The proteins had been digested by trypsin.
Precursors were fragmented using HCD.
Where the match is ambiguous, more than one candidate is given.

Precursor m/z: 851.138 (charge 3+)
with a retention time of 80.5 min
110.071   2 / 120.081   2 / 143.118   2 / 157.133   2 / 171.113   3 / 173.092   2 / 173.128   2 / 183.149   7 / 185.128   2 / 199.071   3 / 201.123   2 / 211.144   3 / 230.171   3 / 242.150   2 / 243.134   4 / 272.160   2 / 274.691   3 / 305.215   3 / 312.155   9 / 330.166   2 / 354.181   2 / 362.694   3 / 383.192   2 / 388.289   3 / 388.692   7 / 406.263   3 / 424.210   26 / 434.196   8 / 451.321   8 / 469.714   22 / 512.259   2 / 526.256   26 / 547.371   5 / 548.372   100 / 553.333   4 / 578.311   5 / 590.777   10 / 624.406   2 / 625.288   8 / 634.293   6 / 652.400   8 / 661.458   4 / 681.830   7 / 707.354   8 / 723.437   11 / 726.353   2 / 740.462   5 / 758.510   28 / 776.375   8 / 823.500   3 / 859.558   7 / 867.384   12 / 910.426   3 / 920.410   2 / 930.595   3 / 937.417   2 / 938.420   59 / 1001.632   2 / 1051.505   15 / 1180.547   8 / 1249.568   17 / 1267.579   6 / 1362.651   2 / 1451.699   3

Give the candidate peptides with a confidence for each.
(tmtpro)-GTDEC(cam)AIESIAVAATPIPK(tmtpro) (confidence 99%)

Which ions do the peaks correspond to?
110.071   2 ? / 120.081   2 ? / 143.118   2 internal AV-CO / 157.133   2 internal AI-CO / 171.113   3 internal AV / 173.092   2 internal AT / 173.128   2 internal SI-CO / 183.149   7 internal PI-CO / 185.128   2 internal AI / 199.071   3 ? / 201.123   2 internal SI / 211.144   3 internal PI / 230.171   3 ? / 242.150   2 internal AVA / 243.134   4 internal IE / 272.160   2 internal SIA / 274.691   3 y2^2 / 305.215   3 whole tag / 312.155   9 internal IES-H2O / 330.166   2 internal IES / 354.181   2 ? / 362.694   3 ? / 383.192   2 ? / 388.289   3 ? / 388.692   7 ? / 406.263   3 ? / 424.210   26 ? / 434.196   8 ? / 451.321   8 y1 / 469.714   22 ? / 512.259   2 ? / 526.256   26 ? / 547.371   5 ? / 548.372   100 y2 / 553.333   4 ? / 578.311   5 b3 / 590.777   10 ? / 624.406   2 ? / 625.288   8 ? / 634.293   6 ? / 652.400   8 ? / 661.458   4 y3 / 681.830   7 ? / 707.354   8 b4 / 723.437   11 ? / 726.353   2 ? / 740.462   5 ? / 758.510   28 y4 / 776.375   8 ? / 823.500   3 ? / 859.558   7 y5 / 867.384   12 b5 / 910.426   3 a6 / 920.410   2 b6-H2O / 930.595   3 y6 / 937.417   2 ? / 938.420   59 b6 / 1001.632   2 y7 / 1051.505   15 b7 / 1180.547   8 b8 / 1249.568   17 b9-H2O / 1267.579   6 b9 / 1362.651   2 b10-H2O / 1451.699   3 b11

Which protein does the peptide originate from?
Dipeptidyl peptidase 1 (CTSC, P53634), residues 444 to 462.

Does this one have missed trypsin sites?
It has none.

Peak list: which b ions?
b3, b4, b5, b6, b7, b8, b9 and b11.